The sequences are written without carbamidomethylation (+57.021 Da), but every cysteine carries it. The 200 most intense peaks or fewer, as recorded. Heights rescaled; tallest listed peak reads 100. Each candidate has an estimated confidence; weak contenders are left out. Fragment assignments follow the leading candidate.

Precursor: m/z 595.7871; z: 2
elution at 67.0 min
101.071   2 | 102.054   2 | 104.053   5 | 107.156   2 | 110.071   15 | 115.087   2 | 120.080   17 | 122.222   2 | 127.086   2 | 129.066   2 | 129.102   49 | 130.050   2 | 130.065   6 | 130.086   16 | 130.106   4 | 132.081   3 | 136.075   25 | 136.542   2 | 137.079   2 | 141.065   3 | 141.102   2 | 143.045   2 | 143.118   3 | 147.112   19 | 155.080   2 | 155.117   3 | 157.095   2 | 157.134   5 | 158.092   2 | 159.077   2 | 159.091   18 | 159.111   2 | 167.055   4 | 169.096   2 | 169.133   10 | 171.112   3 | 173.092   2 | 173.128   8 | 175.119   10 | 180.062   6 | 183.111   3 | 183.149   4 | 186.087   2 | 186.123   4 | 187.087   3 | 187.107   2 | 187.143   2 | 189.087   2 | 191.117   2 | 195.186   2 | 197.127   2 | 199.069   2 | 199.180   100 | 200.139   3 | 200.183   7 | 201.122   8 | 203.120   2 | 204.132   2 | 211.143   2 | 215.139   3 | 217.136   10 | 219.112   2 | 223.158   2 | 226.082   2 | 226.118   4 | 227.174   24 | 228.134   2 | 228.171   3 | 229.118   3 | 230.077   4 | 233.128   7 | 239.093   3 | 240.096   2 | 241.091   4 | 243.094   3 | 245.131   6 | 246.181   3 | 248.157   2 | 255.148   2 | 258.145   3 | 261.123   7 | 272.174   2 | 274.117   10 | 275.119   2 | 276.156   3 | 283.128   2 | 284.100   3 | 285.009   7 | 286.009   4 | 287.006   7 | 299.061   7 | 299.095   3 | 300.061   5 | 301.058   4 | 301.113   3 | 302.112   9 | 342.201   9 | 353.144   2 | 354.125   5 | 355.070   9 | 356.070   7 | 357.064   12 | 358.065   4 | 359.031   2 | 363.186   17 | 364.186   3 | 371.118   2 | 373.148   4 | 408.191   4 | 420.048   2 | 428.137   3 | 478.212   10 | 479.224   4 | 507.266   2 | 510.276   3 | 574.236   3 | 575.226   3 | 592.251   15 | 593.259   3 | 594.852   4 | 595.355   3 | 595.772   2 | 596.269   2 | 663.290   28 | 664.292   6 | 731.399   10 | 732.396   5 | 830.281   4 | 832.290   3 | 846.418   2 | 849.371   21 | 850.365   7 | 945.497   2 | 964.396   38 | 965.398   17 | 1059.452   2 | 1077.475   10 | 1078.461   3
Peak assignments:
ion	m/z
y(1)+ +K	147.112
y(2)+ +E	276.156
y(3)+ +S	363.186
y(4)+ +D	478.212
y(5)+ +N	592.251
y(6)+ +A	663.290
y(7)+ +W	849.371
y(8)+ +D	964.396
y(9)+ +L	1077.475
b(2)+ +IL	227.174
b(3)+ +D	342.201
y(1)-H2O+	129.102
y(1)-NH3+	130.086
y(2)-H2O+	258.145
y(5)-NH3+	575.226
a(2)+	199.180
int. AN-CO	158.092
int. AN	186.087
int. LD-CO	201.122
int. LD	229.118
int. ND	230.077
int. DW-CO	274.117
int. AND	301.113
int. DW	302.112
int. DWA	373.148
Imm-E	102.054
Imm-W	159.091
a(2)+ isotope	200.183
int. DW-CO isotope	275.119
y(5)+ isotope	593.259
y(6)+ isotope	664.292
y(8)+ isotope	965.398
Proposed peptide: ILDWANDSEK [very high, 99%]
Molecular formula: C52H79N13O19; Mass error: -1.6 ppm; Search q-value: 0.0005; Precursor neutral mass: 1189.560 Da

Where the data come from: Peptides were generated by digestion with trypsin. MS2 spectra: HCD, acquired on Q Exactive.